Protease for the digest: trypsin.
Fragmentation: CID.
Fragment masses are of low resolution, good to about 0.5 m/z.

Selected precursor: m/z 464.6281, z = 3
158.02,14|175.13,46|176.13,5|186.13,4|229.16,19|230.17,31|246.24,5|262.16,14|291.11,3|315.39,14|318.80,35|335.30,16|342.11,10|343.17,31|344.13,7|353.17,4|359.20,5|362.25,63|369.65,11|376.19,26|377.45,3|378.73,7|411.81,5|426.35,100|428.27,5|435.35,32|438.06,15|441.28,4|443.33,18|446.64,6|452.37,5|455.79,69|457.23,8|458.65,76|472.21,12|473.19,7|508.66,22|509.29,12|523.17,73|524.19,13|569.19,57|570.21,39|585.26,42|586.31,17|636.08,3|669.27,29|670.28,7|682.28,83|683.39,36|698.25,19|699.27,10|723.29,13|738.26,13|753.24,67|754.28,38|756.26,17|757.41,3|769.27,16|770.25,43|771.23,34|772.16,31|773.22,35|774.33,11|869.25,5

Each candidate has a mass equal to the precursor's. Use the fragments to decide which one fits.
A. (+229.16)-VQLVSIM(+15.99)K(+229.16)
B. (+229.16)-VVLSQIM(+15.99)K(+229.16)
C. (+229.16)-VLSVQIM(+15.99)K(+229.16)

Which one? A, (+229.16)-VQLVSIM(+15.99)K(+229.16). Counting the matched b and y ions gives 13 for A, 9 for B and 7 for C.

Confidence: 0.99
Peaks accounted for: 229.16: b2²⁺, 262.16: y2²⁺, 318.80: y3²⁺, 335.30: b4²⁺, 353.17: y4-H2O²⁺, 359.20: y1-NH3, 362.25: y4²⁺, 369.65: b5-H2O²⁺, 376.19: y1, 378.73: b5²⁺, 411.81: y5²⁺, 426.35: b6-H2O²⁺, 435.35: b6²⁺, 457.23: b2, 458.65: precursor-H2O³⁺, 508.66: b7²⁺, 523.17: y2, 524.19: y2 13C, 636.08: y3, 669.27: b4, 670.28: b4 13C, 723.29: y4, 738.26: b5-H2O, 756.26: b5, 757.41: b5 13C, 869.25: b6